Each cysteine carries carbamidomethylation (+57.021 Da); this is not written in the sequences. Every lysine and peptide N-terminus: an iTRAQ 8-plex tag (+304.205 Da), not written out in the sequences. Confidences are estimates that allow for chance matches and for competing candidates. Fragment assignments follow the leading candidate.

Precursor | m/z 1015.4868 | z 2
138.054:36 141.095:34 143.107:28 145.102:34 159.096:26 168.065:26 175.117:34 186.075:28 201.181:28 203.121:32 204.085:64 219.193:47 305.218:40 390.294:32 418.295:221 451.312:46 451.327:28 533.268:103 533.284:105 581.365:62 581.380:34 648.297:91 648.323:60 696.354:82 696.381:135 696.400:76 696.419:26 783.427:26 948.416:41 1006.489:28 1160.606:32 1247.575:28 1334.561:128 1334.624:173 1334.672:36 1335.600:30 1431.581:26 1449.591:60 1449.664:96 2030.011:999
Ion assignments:
y1	175.117
b1	418.295
y4	533.284
b2	581.365
y5	648.323
b3	696.381
b4	783.427
y8	948.416
prec-H2O^2	1006.489
y10	1247.575
y11	1334.624
y12	1449.664
Rank 1: IYN[Deamidated]SLWNADDWATR, high, 99%
Mods: deamidation on N3
Molecular formula: C85[13C]7H132N23[15N]O28
Theoretical neutral mass: 2028.9848 Da
Precursor error: -12.7 ppm
Explained intensity: 31%
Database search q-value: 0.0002
Measured neutral mass: 2028.959 Da
Stretches of unproven order: L5-W6, N7-D9, W11-T13

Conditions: The sample was taken from Arachis hypogaea. Digestion: trypsin. What were the spectra measured on? TripleTOF 5600.